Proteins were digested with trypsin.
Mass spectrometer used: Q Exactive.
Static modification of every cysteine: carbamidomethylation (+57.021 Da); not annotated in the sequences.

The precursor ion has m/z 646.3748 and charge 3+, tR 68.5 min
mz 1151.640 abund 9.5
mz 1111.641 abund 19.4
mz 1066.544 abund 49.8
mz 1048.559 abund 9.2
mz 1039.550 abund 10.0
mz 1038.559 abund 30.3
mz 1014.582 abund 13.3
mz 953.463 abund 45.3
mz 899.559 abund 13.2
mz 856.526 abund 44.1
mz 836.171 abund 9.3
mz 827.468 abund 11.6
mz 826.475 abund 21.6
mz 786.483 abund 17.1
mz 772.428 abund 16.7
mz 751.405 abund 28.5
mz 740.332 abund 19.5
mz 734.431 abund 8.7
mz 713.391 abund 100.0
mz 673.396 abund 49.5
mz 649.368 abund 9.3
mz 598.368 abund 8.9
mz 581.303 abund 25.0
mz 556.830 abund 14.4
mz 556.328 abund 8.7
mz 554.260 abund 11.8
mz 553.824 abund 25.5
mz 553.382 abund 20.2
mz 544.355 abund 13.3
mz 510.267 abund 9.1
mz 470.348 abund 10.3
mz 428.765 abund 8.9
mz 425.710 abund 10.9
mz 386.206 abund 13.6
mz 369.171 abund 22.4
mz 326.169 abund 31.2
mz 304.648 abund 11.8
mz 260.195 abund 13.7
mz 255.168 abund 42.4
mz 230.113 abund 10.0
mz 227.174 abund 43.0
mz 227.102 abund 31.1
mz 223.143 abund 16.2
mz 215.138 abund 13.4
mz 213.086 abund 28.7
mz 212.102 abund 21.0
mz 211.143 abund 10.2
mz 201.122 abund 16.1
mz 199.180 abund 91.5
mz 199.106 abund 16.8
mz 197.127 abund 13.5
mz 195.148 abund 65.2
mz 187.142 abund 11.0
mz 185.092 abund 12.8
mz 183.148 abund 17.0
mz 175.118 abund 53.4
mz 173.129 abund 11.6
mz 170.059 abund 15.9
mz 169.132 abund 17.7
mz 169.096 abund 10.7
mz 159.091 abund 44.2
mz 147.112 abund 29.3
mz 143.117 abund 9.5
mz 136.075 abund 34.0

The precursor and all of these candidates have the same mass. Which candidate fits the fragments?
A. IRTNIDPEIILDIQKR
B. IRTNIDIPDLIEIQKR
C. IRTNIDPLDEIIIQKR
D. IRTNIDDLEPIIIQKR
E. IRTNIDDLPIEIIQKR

B.

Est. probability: 0.99
Peak annotations: y1 (175.12); int(DIP) (326.17); y4 (544.36); y9(2+) (556.33); b5 (598.37); y5 (673.40); b6 (713.39); y6 (786.48); b7 (826.48); y7 (899.56); y8 (1014.58); b9 (1038.56); y9 (1111.64); b10 (1151.64)
Looks chimeric with: LILSDGLAYATR (2+, m/z 646.86): b2 (227.17); y4 (510.27); y5 (581.30); y7 (751.41); y9 (953.46); y10 (1066.54)